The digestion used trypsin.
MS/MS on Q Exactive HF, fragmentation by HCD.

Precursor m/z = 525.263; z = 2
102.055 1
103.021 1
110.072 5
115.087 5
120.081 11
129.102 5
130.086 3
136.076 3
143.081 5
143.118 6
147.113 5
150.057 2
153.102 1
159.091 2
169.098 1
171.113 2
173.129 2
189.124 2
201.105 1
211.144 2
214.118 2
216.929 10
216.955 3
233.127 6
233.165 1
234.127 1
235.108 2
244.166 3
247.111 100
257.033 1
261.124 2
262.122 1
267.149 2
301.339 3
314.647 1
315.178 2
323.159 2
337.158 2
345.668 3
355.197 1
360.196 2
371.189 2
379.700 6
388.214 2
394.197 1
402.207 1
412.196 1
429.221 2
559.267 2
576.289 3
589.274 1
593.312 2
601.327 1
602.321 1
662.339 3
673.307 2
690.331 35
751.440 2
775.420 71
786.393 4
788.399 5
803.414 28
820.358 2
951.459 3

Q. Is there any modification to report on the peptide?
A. No, there is none to report.

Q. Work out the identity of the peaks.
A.
y2	247.111
a7	775.420
b6	690.331
b7	803.414
F immonium	120.081
b7-NH3	786.393
a6	662.339
b5	576.289
b6++	345.668
b5-NH3	559.267
b6-NH3	673.307
y3	360.196
b3	315.178
b4	429.221
b6-NH3++	337.158
y1	150.057
internal LP	211.144
b7++	402.207
b4-NH3	412.196

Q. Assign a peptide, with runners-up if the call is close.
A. SARNFNLPM - almost certain

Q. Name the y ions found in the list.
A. y1, y2 and y3.

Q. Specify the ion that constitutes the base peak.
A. The ion observed at m/z 247.111 is y2. It represents the last 2 residues (PM), charge 1+.

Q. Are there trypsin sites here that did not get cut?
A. Total missed: 1 (after R3).

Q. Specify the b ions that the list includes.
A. b3, b4, b5, b6 and b7.